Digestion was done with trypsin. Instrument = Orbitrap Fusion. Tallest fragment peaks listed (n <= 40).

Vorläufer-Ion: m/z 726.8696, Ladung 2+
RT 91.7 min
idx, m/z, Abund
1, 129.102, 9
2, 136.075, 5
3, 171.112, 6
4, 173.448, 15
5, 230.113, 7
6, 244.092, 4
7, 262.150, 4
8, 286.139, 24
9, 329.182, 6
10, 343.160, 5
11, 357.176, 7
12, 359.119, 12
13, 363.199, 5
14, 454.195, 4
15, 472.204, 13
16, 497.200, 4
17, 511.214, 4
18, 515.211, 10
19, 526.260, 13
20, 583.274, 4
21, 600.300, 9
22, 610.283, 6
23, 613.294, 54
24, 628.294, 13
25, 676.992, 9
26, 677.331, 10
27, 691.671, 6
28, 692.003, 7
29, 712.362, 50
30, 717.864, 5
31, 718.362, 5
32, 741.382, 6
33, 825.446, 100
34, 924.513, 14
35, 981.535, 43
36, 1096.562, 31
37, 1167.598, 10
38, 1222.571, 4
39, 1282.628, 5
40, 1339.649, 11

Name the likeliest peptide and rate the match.
IGDADGVLVSYTSR (very strong, 99%)

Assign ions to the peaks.
y2 = 262.150, y3 = 363.199, y4 = 526.260, y5 = 613.294, y6 = 712.362, y7 = 825.446, y8 = 924.513, y9 = 981.535, y10 = 1096.562, y11 = 1167.598, y12 = 1282.628, y13 = 1339.649, b2 = 171.112, b3 = 286.139, b4 = 357.176, b5 = 472.204, b7 = 628.294, b8 = 741.382, b5-H2O = 454.195, b6-H2O = 511.214, b7-H2O = 610.283, a4 = 329.182, a7 = 600.300, precursor-H2O^2+ = 717.864, precursor-NH3^2+ = 718.362, int(GDA) = 244.092, int(ADGV) = 343.160, int(GDAD) = 359.119, imm Y = 136.075

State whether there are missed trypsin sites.
No missed sites.